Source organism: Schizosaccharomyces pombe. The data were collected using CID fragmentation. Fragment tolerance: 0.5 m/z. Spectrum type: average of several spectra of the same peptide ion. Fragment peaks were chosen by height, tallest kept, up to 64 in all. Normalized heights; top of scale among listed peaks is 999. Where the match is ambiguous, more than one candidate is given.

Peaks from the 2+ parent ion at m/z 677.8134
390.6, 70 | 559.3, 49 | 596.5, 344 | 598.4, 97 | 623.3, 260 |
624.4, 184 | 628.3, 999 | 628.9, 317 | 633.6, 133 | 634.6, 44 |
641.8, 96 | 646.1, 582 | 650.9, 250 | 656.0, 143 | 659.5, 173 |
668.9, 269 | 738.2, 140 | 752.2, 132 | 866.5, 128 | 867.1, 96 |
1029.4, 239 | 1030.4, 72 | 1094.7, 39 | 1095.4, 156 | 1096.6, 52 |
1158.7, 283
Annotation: y5 at 623.3; y6 +E at 752.2; y7 +N at 866.5; y8 +Y at 1029.4; y9 +E at 1158.7; y10++ +P at 628.3; b9 at 1095.4; parent-H2O++ at 668.9; y8 iso1 at 1030.4; b9 iso1 at 1096.6
Proposed peptides:
  VPEYNESM[Oxidation]EIK (confidence 99%)
Formula: C58H91N13O22S
Calculated mass: 1353.6122 Da
Species: Schizosaccharomyces pombe
Residues whose order the peaks leave open: S7-E9, I10-K11